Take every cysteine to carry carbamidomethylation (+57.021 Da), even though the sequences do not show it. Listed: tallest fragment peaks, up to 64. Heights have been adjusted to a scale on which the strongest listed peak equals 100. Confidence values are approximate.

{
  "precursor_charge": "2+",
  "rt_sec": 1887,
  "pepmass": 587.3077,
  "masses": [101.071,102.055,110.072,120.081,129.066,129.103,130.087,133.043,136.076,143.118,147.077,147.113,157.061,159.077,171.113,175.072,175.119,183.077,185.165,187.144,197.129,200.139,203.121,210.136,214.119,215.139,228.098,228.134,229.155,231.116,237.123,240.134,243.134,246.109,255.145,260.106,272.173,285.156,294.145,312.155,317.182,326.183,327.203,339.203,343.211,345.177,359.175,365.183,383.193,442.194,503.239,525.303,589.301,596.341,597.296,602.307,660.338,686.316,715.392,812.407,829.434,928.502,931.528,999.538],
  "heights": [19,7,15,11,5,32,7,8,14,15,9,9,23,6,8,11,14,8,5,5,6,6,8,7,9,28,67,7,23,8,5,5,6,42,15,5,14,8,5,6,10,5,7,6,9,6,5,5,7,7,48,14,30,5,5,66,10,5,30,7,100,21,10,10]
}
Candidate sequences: {"SSAVNLVCAPR": 0.99}
PTMs: only the fixed ones; Elemental formula: C48H84N16O16S; Precursor error: +3.1 ppm; Intensity explained: 63%; Backbone bonds with an ion: 9 of 10; Protein match: Chymotrypsinogen B-like (LOC116307993, A0A6P8J8U4); Location: 130-140; Precursor neutral mass: 1172.601 Da
Marked peaks:
mz,ion
829.43,y7
228.10,b3-H2O
602.31,y5
503.24,y4
246.11,b3
715.39,y6
157.06,b2-H2O
928.50,y8
143.12,int(AV-CO)
255.15,y2-NH3
175.12,y1
272.17,y2
175.07,b2
999.54,y9
317.18,a4
343.21,y3
214.12,int(VN)
147.08,a2
171.11,int(AV)
285.16,int(AVN)
133.04,immonium C(cam)
228.13,int(NL)
327.20,int(VNL)
442.19,b5-NH3
812.41,y7-NH3
345.18,b4
200.14,int(NL-CO)
159.08,int(SA)
260.11,int(VC)
326.18,y3-NH3

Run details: The sample was taken from Actinia fragacea. The sample: extract: SDT buffer protein extract, trypsin digest. Protein cleavage by trypsin. MS2 spectra: HCD, acquired on Q Exactive HF.